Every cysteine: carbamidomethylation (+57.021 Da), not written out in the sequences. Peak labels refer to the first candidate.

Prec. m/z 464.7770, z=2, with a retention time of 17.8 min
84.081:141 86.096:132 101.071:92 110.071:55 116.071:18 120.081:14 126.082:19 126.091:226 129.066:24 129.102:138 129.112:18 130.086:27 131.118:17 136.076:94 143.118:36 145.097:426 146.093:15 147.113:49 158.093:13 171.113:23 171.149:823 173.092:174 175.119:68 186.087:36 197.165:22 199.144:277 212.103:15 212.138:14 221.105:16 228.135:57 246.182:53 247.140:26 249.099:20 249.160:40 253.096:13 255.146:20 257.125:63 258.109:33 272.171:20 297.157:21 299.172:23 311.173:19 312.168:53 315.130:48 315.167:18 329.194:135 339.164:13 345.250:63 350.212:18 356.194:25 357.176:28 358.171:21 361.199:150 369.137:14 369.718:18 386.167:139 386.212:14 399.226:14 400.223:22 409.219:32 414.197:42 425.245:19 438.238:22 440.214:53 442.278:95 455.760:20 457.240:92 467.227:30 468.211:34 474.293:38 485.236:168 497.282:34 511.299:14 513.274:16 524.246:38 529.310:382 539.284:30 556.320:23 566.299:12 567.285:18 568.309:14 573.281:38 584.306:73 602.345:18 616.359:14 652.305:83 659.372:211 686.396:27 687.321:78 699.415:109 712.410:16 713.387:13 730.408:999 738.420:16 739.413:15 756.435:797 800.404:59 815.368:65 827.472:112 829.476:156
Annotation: 147.11 = y1, 246.18 = y2, 345.25 = y3, 474.29 = y4, 602.35 = y5, 659.37 = y6, 730.41 = y7, 829.48 = y8, 199.14 = b2, 584.31 = b6, 129.10 = y1-H2O, 130.09 = y1-NH3, 713.39 = y7-NH3, 438.24 = b5-NH3, 566.30 = b6-H2O, 171.15 = a2, 228.14 = int. VAG, 257.13 = int. AGQ, 315.13 = int. GQE, 339.16 = int. QEV-H2O, 356.19 = int. VAGQ, 357.18 = int. QEV, 386.17 = int. AGQE, 414.20 = int. GQEV, 84.08 = Imm-K-NH3, 101.07 = Imm-Q
Best hit: VVAGQEVVK
Match confidence: 99%
Modified residues: none | Theoretical neutral mass: 927.5389 Da | Precursor mass error: +0.6 ppm | Explained intensity: 43% | Bonds covered: 8 of 8 | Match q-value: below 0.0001 | Protein: peptidylprolyl isomerase (TGME49_205700, S8F5I7) | Position in protein: 315-323 | Taxon: Toxoplasma gondii | Residues the ladder does not order: none

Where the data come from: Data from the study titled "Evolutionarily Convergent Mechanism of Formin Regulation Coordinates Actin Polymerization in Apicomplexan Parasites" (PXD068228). The sample material stems from Toxoplasma gondii ME49. Recorded for this sample: strain: ME49; extract: in-gel tryptic digest. The proteins were cleaved with trypsin. The experiment used Orbitrap Eclipse as its mass spectrometer.